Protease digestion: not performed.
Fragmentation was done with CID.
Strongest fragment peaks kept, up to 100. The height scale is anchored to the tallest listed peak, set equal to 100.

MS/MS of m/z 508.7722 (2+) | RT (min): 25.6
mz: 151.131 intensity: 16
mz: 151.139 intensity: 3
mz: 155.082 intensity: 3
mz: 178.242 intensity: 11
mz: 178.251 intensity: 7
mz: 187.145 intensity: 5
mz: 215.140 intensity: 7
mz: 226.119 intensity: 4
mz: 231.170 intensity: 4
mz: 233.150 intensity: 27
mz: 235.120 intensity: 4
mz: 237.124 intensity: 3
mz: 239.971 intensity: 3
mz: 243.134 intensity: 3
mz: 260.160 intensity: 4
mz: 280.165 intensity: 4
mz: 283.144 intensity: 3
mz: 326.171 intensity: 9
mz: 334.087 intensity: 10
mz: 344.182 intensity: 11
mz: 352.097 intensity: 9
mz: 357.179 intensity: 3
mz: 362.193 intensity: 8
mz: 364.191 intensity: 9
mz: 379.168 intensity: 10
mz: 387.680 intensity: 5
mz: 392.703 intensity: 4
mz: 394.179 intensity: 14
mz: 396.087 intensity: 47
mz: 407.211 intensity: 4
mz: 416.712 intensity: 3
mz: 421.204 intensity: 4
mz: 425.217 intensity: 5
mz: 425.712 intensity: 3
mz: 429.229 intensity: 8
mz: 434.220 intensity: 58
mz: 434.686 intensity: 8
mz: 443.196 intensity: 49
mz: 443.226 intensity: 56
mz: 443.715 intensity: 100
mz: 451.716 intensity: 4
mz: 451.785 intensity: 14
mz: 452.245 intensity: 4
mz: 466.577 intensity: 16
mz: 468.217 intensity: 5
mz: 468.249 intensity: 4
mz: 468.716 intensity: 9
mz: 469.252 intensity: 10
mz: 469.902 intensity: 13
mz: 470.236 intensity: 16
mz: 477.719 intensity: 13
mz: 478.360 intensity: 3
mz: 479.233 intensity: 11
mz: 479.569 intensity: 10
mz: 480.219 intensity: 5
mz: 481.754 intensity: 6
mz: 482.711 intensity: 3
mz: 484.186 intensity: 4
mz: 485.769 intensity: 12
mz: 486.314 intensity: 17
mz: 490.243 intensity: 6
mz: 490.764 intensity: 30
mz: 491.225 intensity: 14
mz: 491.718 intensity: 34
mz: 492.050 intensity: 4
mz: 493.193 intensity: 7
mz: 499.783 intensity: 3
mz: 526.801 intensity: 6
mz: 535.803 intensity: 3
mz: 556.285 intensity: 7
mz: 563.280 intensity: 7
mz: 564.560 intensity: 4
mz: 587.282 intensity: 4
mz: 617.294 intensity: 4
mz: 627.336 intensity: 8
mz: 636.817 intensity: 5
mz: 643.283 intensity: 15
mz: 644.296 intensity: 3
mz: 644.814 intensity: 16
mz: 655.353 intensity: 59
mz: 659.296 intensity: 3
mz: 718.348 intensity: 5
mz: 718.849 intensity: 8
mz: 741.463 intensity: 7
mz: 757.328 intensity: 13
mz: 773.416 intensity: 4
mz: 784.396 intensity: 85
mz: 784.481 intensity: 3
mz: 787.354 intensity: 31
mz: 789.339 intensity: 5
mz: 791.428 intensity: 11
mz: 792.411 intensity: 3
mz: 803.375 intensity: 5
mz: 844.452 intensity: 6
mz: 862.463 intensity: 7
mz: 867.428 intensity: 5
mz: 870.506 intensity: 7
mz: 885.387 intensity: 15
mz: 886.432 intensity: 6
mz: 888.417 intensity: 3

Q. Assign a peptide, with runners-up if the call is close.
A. GPASRSVETL (prob. 99%)

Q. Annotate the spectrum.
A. 233.150 y2 +TL, 362.193 y3 +E, 791.428 y7, 862.463 y8 +A, 155.082 b2 +GP, 226.119 b3 +A, 469.252 b5 +SR, 556.285 b6 +S, 655.353 b7 +V, 784.396 b8 +E, 392.703 b8++, 443.226 b9++ +T, 215.140 y2-H2O, 344.182 y3-H2O, 773.416 y7-H2O, 844.452 y8-H2O, 867.428 b9-H2O, 434.220 b9-H2O++

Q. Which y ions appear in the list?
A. y2, y3, y7 and y8.

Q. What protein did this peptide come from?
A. Pyruvate kinase PKM (PKM, P14618), residues 52 to 61.

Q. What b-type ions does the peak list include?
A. b2, b3, b5, b6, b7, b8 and b9.

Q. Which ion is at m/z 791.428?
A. m/z 791.428, ion y7, the last 7 residues (SRSVETL), charge 1+.